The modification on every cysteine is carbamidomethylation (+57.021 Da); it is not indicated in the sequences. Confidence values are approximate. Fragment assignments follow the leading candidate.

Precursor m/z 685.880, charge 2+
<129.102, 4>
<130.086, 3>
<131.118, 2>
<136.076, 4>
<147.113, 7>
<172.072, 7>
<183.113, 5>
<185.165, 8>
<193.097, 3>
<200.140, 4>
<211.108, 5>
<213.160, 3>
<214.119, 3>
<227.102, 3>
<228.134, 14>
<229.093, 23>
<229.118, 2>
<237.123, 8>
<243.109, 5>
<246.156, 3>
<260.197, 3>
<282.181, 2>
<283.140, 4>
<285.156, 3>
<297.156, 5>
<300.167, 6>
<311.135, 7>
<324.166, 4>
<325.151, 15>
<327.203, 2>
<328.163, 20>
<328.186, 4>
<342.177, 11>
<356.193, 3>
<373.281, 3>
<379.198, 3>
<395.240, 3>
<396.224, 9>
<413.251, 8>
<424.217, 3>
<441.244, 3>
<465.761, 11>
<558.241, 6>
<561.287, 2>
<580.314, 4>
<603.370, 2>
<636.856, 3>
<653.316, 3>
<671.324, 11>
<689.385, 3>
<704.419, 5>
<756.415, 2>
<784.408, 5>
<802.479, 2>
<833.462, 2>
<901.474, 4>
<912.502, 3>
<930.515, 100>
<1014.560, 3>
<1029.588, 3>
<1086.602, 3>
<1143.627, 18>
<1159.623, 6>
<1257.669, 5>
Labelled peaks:
| m/z | ion |
|---|---|
| 129.102 | y1-18 |
| 130.086 | y1-17 |
| 147.113 | y1 |
| 172.072 | internal-NG |
| 200.140 | a2 |
| 211.108 | b2-17 |
| 214.119 | internal-GGV |
| 227.102 | internal-PE |
| 228.134 | b2 |
| 229.093 | internal-NGG |
| 260.197 | y2 |
| 285.156 | b3 |
| 324.166 | b4-18 |
| 325.151 | b4-17 |
| 328.163 | internal-NGGV |
| 342.177 | b4 |
| 373.281 | y3 |
| 413.251 | a5 |
| 424.217 | b5-17 |
| 441.244 | b5 |
| 465.761 | y8^2 |
| 558.241 | internal-PETTE |
| 603.370 | y5 |
| 671.324 | internal-PETTEL |
| 704.419 | y6 |
| 833.462 | y7 |
| 912.502 | y8-18 |
| 930.515 | y8 |
| 1029.588 | y9 |
| 1086.602 | y10 |
| 1143.627 | y11 |
| 1257.669 | y12 |
ID: INGGVPETTELLK
ID confidence: 0.99
Could also be: none in contention
Modified residues: none | Elemental formula: C60H103N15O21 | Calculated mass: 1369.7453 Da | Matched intensity: 70% | Taxon: Homo sapiens | Measured neutral mass: 1369.745 Da | Order taken from the database: T9-E10

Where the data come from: Source organism: Homo sapiens. Conditions of this sample: material: saliva; clinical group: healthy; fraction: 4. Fragmentation mode: HCD.